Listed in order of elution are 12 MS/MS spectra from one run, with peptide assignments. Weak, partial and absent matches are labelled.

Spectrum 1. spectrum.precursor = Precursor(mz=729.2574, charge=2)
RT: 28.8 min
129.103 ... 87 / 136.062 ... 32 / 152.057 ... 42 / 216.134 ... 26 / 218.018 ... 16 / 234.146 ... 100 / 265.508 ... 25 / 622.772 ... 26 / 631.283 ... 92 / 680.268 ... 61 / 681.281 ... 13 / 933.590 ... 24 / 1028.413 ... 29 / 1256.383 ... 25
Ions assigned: 234.146: y2+, 680.268: y6+, 129.103: y1-H2O+, 216.134: y2-H2O+
Proposed peptides:
#1 KS(ph)LS(ph)DSESDDSK	10%
#2 KS(ph)LSDSES(ph)DDSK	10%
#3 KS(ph)LSDS(ph)ESDDSK	10%
#4 KSLS(ph)DSES(ph)DDSK	10%
#5 another sequence or form	60%

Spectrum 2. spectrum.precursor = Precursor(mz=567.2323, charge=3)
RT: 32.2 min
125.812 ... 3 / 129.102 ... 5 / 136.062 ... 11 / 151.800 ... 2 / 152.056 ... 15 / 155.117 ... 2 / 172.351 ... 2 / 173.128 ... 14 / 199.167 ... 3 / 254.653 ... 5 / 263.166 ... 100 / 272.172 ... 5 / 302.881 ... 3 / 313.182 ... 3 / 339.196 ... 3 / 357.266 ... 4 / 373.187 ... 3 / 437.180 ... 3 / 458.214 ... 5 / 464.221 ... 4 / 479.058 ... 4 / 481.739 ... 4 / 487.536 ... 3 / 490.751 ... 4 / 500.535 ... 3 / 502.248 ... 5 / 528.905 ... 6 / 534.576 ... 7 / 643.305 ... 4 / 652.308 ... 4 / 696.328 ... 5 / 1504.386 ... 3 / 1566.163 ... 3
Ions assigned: 272.172: y2+, 263.166: y4++, 254.653: y4-NH3++, 534.576: precursor-H3PO4+++
Proposed peptides:
#1 LS(ph)GEHSESST(ph)PRPR	15%
#2 LSGEHSESS(ph)T(ph)PRPR	5%
#3 LSGEHS(ph)ESST(ph)PRPR	5%
#4 LSGEHSES(ph)ST(ph)PRPR	5%
#5 another sequence or form	70%

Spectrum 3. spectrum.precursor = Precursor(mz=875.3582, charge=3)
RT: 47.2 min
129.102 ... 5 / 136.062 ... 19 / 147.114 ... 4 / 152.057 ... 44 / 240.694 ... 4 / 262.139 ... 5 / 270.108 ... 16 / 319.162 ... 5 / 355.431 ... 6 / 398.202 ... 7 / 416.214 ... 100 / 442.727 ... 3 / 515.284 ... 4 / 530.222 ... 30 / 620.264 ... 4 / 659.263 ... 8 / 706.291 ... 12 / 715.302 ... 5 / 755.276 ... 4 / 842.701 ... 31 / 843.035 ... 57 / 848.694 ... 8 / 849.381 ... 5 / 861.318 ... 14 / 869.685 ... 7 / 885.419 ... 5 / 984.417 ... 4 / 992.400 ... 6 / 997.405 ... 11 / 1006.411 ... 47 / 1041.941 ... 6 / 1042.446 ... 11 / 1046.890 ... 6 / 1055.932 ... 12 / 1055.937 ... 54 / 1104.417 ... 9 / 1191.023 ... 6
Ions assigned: 147.114: y1+, 262.139: y2+, 319.162: y3+, 416.214: y4+, 515.284: y5+, 885.419: y9+, 530.222: b4+, 659.263: b5+, 755.276: b12++, 129.102: y1-H2O+, 398.202: y4-H2O+, 620.264: b10-H3PO4++, 706.291: b12-H3PO4++, 861.318: b14-H2O++, 1006.411: b18-H3PO4++, 1046.890: b18-NH3++, 1055.937: b19-H3PO4++, 842.701: precursor-H3PO4+++, 869.685: precursor-NH3+++, 270.108: internal PGD, 843.035: precursor-H3PO4+++ 13C
Proposed peptides:
#1 REEDEPEERS(ph)GDETPGSEVPGDK	85%
#2 another sequence or form	15%

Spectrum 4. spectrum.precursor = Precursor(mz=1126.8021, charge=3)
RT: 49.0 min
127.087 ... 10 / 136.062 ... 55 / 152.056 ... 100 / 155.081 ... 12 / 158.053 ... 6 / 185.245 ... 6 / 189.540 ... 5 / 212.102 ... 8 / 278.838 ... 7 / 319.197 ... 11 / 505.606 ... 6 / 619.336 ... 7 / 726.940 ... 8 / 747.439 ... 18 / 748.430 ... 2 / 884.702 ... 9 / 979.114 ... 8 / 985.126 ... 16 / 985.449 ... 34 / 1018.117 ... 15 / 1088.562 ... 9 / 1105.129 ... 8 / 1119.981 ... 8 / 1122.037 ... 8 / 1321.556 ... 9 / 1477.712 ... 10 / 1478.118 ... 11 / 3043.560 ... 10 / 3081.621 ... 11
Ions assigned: 319.197: y3+, 619.336: y6+, 747.439: y7+, 1088.562: y10+, 1478.118: y27++, 1321.556: y25-H3PO4++, 155.081: b2-H2O+, 212.102: b3-H2O+, 1477.712: b16-H3PO4+
Proposed peptides:
#1 ATGPPSQNS(ph)NIGTGRGSEGDC(cam)S(ph)PEDKNSVTAK	15%
#2 ATGPPSQNSNIGTGRGS(ph)EGDC(cam)S(ph)PEDKNSVTAK	10%
#3 ATGPPS(ph)QNSNIGTGRGSEGDC(cam)S(ph)PEDKNSVTAK	5%
#4 ATGPPSQNSNIGT(ph)GRGSEGDC(cam)S(ph)PEDKNSVTAK	5%
#5 another sequence or form	65%

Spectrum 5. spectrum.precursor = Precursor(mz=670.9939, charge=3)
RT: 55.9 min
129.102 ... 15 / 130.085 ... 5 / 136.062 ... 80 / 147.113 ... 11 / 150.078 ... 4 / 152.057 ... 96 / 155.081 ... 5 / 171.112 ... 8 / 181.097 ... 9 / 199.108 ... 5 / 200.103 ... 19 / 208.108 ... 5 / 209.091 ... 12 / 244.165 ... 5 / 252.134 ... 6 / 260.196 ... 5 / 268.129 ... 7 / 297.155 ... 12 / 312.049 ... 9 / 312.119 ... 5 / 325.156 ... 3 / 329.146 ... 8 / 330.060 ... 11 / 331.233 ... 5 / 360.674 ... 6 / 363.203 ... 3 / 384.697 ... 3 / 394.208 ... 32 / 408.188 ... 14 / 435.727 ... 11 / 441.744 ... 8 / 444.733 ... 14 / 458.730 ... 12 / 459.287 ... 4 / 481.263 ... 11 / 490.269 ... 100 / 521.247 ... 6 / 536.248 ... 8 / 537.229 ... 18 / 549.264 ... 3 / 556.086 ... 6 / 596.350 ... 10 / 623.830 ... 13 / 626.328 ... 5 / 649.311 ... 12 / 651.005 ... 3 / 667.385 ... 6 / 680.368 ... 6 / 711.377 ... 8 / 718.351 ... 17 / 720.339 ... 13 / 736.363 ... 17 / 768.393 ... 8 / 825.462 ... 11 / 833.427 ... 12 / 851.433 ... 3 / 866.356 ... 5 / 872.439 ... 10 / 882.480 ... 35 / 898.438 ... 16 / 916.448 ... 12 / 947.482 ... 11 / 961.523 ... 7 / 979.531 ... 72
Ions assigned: 147.113: y1+, 260.196: y2+, 331.233: y3+, 459.287: y4+, 596.350: y5+, 667.385: y6+, 825.462: y8+, 882.480: y9+, 441.744: y9++, 979.531: y10+, 490.269: y10++, 297.155: b3+, 129.102: y1-H2O+, 130.085: y1-NH3+, 961.523: y10-H2O+, 481.263: y10-H2O++, 623.830: y13-H3PO4++, 680.368: y14-H3PO4++, 208.108: b2-H2O+, 209.091: b2-NH3+, 408.188: b4-NH3+, 536.248: b5-H2O+, 537.229: b5-NH3+, 736.363: b7-H3PO4+, 155.081: internal PG, 171.112: internal PT-CO, 181.097: internal PT-H2O, 199.108: internal PT, 200.103: internal AQ, 329.146: internal AQE, 521.247: internal PGGTAH
Proposed peptides:
#1 QPAQELS(ph)PTPGGTAHQALK	95%

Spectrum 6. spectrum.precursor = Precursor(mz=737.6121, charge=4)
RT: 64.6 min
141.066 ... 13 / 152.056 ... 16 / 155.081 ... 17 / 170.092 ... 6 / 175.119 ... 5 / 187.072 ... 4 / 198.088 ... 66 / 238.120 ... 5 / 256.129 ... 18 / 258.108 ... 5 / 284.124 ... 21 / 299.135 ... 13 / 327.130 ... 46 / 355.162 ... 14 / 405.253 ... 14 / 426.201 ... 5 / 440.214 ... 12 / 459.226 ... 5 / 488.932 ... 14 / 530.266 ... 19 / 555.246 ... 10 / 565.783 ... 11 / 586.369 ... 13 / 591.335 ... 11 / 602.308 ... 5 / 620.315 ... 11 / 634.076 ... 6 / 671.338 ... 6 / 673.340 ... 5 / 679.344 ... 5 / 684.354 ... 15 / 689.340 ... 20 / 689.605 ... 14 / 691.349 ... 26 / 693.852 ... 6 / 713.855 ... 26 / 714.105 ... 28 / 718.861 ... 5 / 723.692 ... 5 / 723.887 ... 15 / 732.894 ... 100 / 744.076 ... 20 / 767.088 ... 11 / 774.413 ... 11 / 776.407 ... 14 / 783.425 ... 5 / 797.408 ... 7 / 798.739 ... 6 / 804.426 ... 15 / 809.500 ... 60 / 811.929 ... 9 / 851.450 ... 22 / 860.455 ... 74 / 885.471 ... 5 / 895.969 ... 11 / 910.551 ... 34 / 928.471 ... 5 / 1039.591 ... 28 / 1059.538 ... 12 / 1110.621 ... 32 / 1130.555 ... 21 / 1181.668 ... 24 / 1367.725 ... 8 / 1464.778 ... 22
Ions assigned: 809.500: y8+, 405.253: y8++, 910.551: y9+, 1039.591: y10+, 1110.621: y11+, 1181.668: y12+, 591.335: y12++, 1367.725: y14+, 1464.778: y15+, 732.894: y15++, 488.932: y15+++, 783.425: y16++, 811.929: y17++, 860.455: y18++, 895.969: y19++, 723.887: y15-H2O++, 774.413: y16-H2O++, 851.450: y18-H2O++, 141.066: b2-H3PO4+, 198.088: b3-H3PO4+, 327.130: b4-H3PO4+, 440.214: b5-H3PO4+, 679.344: b8-H3PO4+, 459.226: b10-H3PO4++, 530.266: b12-H3PO4++, 1130.555: b13-H3PO4+, 565.783: b13-H3PO4++, 155.081: internal PG, 187.072: internal GE, 238.120: internal PGT-H2O, 256.129: internal PGT, 258.108: internal AGE, 284.124: internal PGE, 355.162: internal PGEA, 426.201: internal PGEAA
Proposed peptides:
#1 S(ph)AGELPAAHTAAAPGTPGEAAETPARPGLAK	99%

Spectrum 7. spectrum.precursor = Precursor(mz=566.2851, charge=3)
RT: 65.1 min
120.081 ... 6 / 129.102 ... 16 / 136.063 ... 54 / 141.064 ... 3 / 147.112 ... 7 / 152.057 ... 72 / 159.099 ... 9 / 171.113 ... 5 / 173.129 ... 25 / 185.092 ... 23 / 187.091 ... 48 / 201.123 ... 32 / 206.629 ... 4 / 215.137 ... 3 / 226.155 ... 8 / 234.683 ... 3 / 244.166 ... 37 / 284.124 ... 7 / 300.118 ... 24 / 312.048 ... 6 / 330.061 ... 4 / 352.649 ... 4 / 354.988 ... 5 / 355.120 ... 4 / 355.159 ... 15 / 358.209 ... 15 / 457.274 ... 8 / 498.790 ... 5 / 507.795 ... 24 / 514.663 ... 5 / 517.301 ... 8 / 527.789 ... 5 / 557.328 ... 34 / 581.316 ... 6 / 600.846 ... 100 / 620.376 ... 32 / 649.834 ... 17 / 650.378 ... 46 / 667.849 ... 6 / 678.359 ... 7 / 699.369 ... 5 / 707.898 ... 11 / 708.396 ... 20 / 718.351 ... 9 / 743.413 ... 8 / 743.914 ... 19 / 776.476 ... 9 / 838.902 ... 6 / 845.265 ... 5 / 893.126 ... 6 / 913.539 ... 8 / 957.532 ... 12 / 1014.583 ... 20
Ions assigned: 147.112: y1+, 244.166: y2+, 718.351: y6+, 649.834: y11++, 699.369: y12++, 185.092: b2+, 300.118: b3+, 129.102: y1-H2O+, 226.155: y2-H2O+, 620.376: y6-H3PO4+, 776.476: y7-H3PO4+, 913.539: y8-H3PO4+, 457.274: y8-H3PO4++, 1014.583: y9-H3PO4+, 507.795: y9-H3PO4++, 557.328: y10-H3PO4++, 600.846: y11-H3PO4++, 650.378: y12-H3PO4++, 707.898: y13-H3PO4++, 743.413: y14-H3PO4++, 678.359: b13-H3PO4++, 173.129: internal VT-CO, 201.123: internal VT
Proposed peptides:
#1 (ac)-AADVSVTHRPPLS(ph)PK	99%

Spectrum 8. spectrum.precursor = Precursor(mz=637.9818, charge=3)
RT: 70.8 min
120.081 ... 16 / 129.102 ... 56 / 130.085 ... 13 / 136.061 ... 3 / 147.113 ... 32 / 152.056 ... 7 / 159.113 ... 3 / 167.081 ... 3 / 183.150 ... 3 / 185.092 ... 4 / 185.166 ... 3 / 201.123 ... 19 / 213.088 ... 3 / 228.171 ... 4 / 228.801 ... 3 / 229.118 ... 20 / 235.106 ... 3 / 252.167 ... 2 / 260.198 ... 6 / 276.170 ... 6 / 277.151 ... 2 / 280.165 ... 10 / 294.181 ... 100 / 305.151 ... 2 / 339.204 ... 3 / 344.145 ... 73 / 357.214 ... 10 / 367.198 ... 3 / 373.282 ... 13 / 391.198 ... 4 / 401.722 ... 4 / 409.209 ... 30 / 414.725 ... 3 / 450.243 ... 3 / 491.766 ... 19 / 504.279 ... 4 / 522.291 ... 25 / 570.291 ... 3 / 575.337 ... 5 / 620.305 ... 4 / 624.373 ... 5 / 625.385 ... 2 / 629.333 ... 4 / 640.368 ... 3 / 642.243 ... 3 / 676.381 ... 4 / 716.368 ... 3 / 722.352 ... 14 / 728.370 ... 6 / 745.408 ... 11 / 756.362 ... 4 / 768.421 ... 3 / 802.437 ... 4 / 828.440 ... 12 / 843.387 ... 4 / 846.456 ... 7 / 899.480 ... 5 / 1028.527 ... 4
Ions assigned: 147.113: y1+, 260.198: y2+, 373.282: y3+, 575.337: y5+, 676.381: y6+, 843.387: y7+, 228.171: b2+, 357.214: b3+, 640.368: b6+, 768.421: b7+, 129.102: y1-H2O+, 130.085: y1-NH3+, 745.408: y7-H3PO4+, 846.456: y8-H3PO4+, 339.204: b3-H2O+
Proposed peptides:
#1 VKEPSVQEATS(ph)TSDILK	70%
#2 VKEPSVQEATST(ph)SDILK	25%

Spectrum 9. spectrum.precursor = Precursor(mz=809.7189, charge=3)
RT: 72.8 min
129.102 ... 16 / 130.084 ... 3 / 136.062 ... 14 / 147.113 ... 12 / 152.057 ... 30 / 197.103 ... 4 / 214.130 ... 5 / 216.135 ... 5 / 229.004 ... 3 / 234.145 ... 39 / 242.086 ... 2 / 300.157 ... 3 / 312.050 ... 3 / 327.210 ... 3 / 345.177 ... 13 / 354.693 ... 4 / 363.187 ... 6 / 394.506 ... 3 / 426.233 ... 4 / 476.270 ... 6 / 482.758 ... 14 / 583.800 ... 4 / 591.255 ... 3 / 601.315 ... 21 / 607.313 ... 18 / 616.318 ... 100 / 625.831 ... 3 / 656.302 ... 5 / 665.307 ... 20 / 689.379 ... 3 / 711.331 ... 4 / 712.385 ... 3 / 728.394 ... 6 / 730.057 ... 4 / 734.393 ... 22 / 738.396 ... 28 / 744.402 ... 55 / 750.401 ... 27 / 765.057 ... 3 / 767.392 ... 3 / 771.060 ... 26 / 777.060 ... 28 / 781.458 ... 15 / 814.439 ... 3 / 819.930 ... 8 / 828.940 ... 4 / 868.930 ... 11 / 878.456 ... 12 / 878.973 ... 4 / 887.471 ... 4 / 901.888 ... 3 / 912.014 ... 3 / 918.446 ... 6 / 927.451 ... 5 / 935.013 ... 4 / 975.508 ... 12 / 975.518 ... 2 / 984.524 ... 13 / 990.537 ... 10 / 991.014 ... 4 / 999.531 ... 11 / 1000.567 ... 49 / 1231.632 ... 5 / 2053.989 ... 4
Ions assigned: 147.113: y1+, 234.145: y2+, 363.187: y3+, 476.270: y4+, 689.379: y6+, 1000.567: y9+, 214.130: b2+, 327.210: b3+, 129.102: y1-H2O+, 130.084: y1-NH3+, 216.135: y2-H2O+, 345.177: y3-H2O+, 197.103: b2-NH3+, 482.758: b9-H3PO4++, 665.307: b12-H3PO4++, 927.451: b17-H3PO4++, 777.060: precursor-H3PO4+++, 426.233: internal PTIN
Proposed peptides:
#1 GRLPNNSS(ph)RPST(ph)PTINVLESK	35%
#2 GRLPNNS(ph)SRPST(ph)PTINVLESK	35%
#3 GRLPNNSS(ph)RPS(ph)TPTINVLESK	10%
#4 GRLPNNS(ph)SRPS(ph)TPTINVLESK	10%

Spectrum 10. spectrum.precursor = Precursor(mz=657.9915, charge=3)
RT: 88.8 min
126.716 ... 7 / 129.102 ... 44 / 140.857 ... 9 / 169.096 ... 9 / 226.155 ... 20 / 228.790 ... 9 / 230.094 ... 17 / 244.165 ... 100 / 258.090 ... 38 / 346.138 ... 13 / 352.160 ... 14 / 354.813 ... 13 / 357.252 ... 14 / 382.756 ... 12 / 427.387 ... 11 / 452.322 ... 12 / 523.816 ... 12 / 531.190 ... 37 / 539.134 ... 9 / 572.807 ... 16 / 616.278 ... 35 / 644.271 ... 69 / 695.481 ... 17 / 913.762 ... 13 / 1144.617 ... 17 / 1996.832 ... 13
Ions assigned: 244.165: y2+, 357.252: y3+, 695.481: y6+, 1144.617: y10+, 572.807: y10++, 129.102: y1-H2O+, 226.155: y2-H2O+, 382.756: y7-H3PO4++, 523.816: y10-H3PO4++, 452.322: internal PLKI, 531.190: internal PC(cam)GSE, 644.271: internal PC(cam)GSEL
Proposed peptides:
#1 (ac)-AAPC(cam)GSELPANS(ph)PLKIPK	90%

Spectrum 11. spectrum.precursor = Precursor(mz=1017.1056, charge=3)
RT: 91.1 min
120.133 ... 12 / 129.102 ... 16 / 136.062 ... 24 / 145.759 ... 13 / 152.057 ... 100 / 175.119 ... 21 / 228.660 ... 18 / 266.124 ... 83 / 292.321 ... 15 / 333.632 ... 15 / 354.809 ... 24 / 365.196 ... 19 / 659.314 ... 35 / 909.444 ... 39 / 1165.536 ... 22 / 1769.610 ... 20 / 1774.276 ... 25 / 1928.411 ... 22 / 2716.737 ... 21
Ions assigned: 175.119: y1+, 659.314: y6+, 909.444: y8+, 266.124: b3+, 365.196: b4+
Proposed peptides:
#1 AGHVLSSSAGNS(ph)APNS(ph)PMAMLHIGSNPER	10%
#2 AGHVLS(ph)SSAGNSAPNS(ph)PMAMLHIGSNPER	10%
#3 AGHVLSS(ph)SAGNSAPNS(ph)PMAMLHIGSNPER	10%
#4 AGHVLSSS(ph)AGNSAPNS(ph)PMAMLHIGSNPER	10%
#5 another sequence or form	60%

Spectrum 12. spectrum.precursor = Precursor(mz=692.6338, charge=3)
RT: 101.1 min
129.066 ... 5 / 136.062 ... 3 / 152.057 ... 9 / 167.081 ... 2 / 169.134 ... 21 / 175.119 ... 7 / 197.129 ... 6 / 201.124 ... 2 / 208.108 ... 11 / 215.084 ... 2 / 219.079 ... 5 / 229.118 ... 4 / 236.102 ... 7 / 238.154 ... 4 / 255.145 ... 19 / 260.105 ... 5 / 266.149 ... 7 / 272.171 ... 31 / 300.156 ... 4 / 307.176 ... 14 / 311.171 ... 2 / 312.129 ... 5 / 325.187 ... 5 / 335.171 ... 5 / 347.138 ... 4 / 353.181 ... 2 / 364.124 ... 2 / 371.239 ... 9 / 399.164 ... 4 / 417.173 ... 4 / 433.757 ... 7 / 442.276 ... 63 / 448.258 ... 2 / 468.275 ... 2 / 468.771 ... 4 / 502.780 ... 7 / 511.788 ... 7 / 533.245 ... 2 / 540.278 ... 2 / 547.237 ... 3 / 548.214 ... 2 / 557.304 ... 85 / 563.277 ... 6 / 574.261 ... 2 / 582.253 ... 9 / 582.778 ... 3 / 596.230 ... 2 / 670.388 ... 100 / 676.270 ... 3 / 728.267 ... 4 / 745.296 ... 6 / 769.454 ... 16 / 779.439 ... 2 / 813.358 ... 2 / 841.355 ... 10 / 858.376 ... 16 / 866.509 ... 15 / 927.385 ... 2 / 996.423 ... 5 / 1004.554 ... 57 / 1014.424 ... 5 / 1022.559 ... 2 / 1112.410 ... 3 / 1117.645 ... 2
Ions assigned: 175.119: y1+, 272.171: y2+, 371.239: y3+, 442.276: y4+, 557.304: y5+, 670.388: y6+, 769.454: y7+, 866.509: y8+, 433.757: y8++, 129.066: b2+, 260.105: b3+, 347.138: b4+, 548.214: b6+, 676.270: b7+, 255.145: y2-NH3+, 540.278: y5-NH3+, 1022.559: y10-H3PO4+, 511.788: y10-H3PO4++, 813.358: y14-NH3++, 745.296: b8-H3PO4+, 858.376: b9-H3PO4+, 1112.410: b11-H3PO4+, 169.134: internal PV-CO, 197.129: internal PV, 201.124: internal IS, 219.079: internal MS, 229.118: internal LD, 300.156: internal LDA, 364.124: internal S(ph)PV, 417.173: internal SSNQ
Proposed peptides:
#1 AGMSSNQS(ph)ISS(ph)PVLDAVPR	90%
#2 AGMSSNQS(ph)IS(ph)SPVLDAVPR	5%

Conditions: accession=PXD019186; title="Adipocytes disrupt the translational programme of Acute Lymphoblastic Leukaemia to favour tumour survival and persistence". Sample organism: Homo sapiens. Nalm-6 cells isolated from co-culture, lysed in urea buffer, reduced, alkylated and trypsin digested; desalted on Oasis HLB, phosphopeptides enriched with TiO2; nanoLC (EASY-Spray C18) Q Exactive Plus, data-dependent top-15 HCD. Experimental condition: strain: Nalm-6; material: leukaemia cells isolated from co-culture; health: acute lymphoblastic leukaemia; medium: RPMI 1640 with 10% FBS; extract: phosphopeptides (TiO2 enrichment). Digested with trypsin.